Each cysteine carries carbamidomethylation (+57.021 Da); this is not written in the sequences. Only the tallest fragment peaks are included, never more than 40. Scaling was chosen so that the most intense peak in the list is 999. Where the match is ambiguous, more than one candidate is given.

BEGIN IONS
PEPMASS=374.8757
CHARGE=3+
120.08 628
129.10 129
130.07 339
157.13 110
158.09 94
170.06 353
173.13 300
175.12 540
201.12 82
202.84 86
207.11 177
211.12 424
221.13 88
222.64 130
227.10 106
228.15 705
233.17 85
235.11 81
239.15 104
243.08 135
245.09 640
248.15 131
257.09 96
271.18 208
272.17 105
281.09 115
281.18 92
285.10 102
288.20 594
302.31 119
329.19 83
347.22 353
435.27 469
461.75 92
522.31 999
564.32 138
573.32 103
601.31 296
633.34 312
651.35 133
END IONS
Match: ARFPESFLR 99%
Mods: none
Mass error: +6.3 ppm
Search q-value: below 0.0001
Protein: Transducin-like enhancer protein 6 (TLE6, A0AAA9ST08)
Order not shown by the fragments: A1-R2, F3-P4
Peak identities:
F immonium 120.08
y1-NH3 158.09
y1 175.12
int(SF-CO) 207.11
b2-NH3 211.12
int(PE) 227.10
b2 228.15
int(SF) 235.11
y2-NH3 271.18
y2 288.20
a3 347.22
y3 435.27
y4 522.31
a5 573.32
b5 601.31
y5-H2O 633.34
y5 651.35

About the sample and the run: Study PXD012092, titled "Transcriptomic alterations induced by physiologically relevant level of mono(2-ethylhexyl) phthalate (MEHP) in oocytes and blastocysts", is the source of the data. Material from Bos taurus was analysed. Recorded for this sample: material: in vitro matured oocytes (pool of 200). The peptides come from proteins digested with trypsin. Recorded on Q Exactive.